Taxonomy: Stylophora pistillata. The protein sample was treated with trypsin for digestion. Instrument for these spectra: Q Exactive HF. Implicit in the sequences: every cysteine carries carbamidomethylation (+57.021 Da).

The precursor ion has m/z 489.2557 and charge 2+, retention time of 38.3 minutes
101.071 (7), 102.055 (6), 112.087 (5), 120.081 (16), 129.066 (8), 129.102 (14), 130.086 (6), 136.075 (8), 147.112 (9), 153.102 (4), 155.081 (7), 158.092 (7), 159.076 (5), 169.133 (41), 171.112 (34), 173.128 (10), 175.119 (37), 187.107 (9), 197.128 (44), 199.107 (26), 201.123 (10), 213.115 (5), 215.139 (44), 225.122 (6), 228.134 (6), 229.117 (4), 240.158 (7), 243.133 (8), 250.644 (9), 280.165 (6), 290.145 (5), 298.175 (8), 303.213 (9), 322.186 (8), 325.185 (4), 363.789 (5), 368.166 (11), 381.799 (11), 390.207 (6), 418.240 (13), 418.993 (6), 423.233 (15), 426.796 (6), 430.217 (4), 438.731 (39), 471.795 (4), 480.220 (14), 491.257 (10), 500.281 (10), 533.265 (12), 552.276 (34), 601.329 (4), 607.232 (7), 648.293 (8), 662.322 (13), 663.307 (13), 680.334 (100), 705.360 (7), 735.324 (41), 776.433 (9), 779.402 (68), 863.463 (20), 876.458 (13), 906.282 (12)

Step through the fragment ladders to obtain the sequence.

With a charge of 2+, the precursor at m/z 489.2557 amounts to 976.497 Da as a neutral molecule.

y ladder (C-terminus first), start = water + proton (19.018):
y1 175.119: +156.101 = R
y2 322.186: +147.067 = F
y3 423.233: +101.047 = T
y4 552.276: +129.043 = E
y5 680.334: +128.058 = Q
y6 779.402: +99.068 = V
y7 876.458: +97.056 = P
From the last y ion to the intact peptide (MH+): 101.05 = T

b fragments, read from the N-terminus, starting with one proton (1.007):
b2 199.107: +198.100 = a gap consistent with P + T
b3 298.175: +99.068 = V

Assigned peptide TPVQETFR, theoretical mass 976.498 Da.

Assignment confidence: 99%
Fragment assignments: {"175.119": "y1+", "322.186": "y2+", "423.233": "y3+", "552.276": "y4+", "680.334": "y5+", "779.402": "y6+", "390.207": "y6++", "876.458": "y7+", "438.731": "y7++", "199.107": "b2+", "298.175": "b3+", "158.092": "y1-NH3+", "662.322": "y5-H2O+", "663.307": "y5-NH3+", "430.217": "y7-NH3++", "280.165": "b3-H2O+", "171.112": "a2+", "169.133": "internal PV-CO", "197.128": "internal PV", "228.134": "internal VQ", "325.185": "internal PVQ", "101.071": "imm. Q", "102.055": "imm. E", "112.087": "imm. R-NH3", "120.081": "imm. F"}